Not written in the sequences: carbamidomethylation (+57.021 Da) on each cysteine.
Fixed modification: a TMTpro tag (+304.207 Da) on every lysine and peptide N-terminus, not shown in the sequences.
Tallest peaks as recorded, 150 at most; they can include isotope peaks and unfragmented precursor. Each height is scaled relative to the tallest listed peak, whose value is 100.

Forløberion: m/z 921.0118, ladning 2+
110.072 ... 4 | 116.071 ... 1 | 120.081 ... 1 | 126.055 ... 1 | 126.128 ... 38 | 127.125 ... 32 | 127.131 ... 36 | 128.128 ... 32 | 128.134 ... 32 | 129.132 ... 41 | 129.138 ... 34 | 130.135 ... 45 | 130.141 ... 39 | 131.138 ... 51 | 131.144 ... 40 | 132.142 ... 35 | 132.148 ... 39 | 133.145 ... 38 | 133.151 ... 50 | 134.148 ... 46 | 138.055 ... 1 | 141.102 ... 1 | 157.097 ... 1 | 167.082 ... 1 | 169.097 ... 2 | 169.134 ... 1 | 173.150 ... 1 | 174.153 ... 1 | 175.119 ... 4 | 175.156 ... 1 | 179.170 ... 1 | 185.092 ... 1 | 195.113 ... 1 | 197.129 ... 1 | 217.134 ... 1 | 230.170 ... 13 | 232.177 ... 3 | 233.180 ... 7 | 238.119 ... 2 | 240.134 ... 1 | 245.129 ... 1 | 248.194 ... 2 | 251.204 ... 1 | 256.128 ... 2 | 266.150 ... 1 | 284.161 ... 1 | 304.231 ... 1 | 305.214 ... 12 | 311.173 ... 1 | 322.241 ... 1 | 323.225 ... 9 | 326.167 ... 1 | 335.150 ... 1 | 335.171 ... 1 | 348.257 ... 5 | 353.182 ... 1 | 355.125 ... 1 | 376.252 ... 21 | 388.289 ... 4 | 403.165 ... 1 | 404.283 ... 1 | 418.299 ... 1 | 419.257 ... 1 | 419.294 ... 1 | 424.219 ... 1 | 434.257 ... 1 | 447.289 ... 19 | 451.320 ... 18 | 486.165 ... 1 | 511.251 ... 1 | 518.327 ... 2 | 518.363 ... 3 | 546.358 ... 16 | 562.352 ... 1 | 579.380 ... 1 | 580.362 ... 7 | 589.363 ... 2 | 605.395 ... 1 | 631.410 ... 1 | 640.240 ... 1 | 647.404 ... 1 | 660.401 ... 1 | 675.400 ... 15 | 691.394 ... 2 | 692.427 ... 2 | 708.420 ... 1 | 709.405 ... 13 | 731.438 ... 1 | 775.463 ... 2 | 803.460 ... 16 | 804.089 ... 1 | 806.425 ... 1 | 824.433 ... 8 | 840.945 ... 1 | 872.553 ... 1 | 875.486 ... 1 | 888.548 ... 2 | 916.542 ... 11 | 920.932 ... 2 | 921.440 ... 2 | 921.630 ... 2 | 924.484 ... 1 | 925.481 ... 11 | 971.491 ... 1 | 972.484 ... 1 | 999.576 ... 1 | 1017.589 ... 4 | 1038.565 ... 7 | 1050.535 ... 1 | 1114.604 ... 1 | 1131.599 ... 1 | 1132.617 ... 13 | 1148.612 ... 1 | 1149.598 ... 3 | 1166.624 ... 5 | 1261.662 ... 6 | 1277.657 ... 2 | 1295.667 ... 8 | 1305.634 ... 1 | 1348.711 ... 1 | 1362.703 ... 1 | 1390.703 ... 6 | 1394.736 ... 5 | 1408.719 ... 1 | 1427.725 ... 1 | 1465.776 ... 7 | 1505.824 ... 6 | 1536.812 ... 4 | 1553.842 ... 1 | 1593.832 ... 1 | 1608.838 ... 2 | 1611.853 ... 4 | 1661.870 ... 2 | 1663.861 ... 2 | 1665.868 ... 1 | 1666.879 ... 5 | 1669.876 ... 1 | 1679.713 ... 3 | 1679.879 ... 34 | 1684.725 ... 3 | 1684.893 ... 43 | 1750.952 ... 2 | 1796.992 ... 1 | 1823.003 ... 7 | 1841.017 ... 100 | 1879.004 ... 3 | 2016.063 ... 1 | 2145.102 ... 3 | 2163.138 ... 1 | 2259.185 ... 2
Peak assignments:
y1 +K 451.32
y2 +Q(+0.98) 580.36
y3 +E 709.41
y4 +D 824.43
y5 +T 925.48
y6 +L 1038.57
y7 +Q 1166.62
y8 +E 1295.67
y9 +V 1394.74
y10 +A 1465.78
b1 +A 376.25
b2 +A 447.29
b3 +V 546.36
b4 +E 675.40
b5 +Q 803.46
b6 +L 916.54
b7 +T 1017.59
b8 +D 1132.62
b9 +E 1261.66
b10 +Q(+0.98) 1390.70
y2-H2O 562.35
y3-H2O 691.39
y4-H2O 806.43
y7-H2O 1148.61
y7-NH3 1149.60
y8-H2O 1277.66
b7-H2O 999.58
b8-H2O 1114.60
a1 348.26
a2 419.29
a3 518.36
a4 647.40
a5 775.46
a6 888.55
a10 1362.70
precursor 1841.02
cleaved tag 305.21
reporter ion 126.13
reporter ion 127.13
reporter ion 127.13
reporter ion 128.13
reporter ion 128.13
reporter ion 129.13
reporter ion 129.14
reporter ion 130.14
reporter ion 130.14
reporter ion 131.14
reporter ion 131.14
reporter ion 132.14
reporter ion 132.15
reporter ion 133.15
reporter ion 133.15
reporter ion 134.15
Rank 1: AAVEQLTDEQ(+0.98)K (prob. 0.99)
PTMs: deamidation on Q10
Molecular formula: C67[13C]14H135N15[15N]4O28
Monoisotopic mass: 1840.0075 Da
Precursor error: +0.8 ppm
Matched intensity: 80%
Bonds covered: 10 of 10
Protein match: Calglandulin (TNNC1, A0A9F2R9L1)
Location: 7-17
Organism: Python bivittatus
Observed mass: 1840.009 Da

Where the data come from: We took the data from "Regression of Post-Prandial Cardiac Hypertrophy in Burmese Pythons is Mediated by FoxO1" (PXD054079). Sample: Python bivittatus. Recorded for this sample: material: heart ventricle tissue; mixed: pooled feeding timepoints (TMT multiplex). Digestion enzyme: trypsin. Acquisition instrument: Q Exactive HF-X. The peak lists were processed by MaxQuant, which moves fragments of known charge to their 1+ m/z.